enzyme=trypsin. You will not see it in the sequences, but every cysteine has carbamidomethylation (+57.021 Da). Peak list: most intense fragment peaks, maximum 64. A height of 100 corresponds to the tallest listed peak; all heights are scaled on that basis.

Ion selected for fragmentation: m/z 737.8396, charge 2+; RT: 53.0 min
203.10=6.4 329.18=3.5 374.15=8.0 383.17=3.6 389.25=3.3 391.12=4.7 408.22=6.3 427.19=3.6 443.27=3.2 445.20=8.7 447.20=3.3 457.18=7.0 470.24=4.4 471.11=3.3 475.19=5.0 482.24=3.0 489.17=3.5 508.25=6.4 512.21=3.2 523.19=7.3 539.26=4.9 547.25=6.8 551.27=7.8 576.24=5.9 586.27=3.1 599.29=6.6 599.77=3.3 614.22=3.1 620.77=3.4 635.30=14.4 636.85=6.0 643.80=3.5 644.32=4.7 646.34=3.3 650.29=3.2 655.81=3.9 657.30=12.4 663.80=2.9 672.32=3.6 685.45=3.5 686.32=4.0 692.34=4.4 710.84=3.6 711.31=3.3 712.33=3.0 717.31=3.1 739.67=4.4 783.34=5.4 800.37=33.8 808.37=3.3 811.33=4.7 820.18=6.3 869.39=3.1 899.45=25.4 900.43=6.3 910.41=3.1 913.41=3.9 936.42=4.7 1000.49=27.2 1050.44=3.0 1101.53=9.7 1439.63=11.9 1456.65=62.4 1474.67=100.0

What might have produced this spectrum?
MGANTTVNFMNFK (secure)

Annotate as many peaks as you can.
| m/z | ion |
|---|---|
| 374.15 | b4 |
| 408.22 | y3 |
| 457.18 | b5-18 |
| 475.19 | b5 |
| 539.26 | y4 |
| 551.27 | y9(2+) |
| 576.24 | b6 |
| 599.29 | y10-18(2+) |
| 599.77 | y10-17(2+) |
| 635.30 | y11-17(2+) |
| 643.80 | y11(2+) |
| 657.30 | b7-18 |
| 663.80 | y12-17(2+) |
| 672.32 | y12(2+) |
| 686.32 | y5 |
| 783.34 | y6-17 |
| 800.37 | y6 |
| 899.45 | y7 |
| 936.42 | b9 |
| 1000.49 | y8 |
| 1050.44 | b10-17 |
| 1101.53 | y9 |
| 1474.67 | precursor |

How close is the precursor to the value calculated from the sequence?
The mass error is -6.6 ppm, as the calculated m/z is 737.8445.

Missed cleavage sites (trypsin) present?
It has none.

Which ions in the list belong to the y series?
y3, y4, y5, y6, y7, y8, y9, y11 and y12.

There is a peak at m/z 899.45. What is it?
m/z 899.45, ion y7, the last 7 residues (VNFMNFK), charge 1+.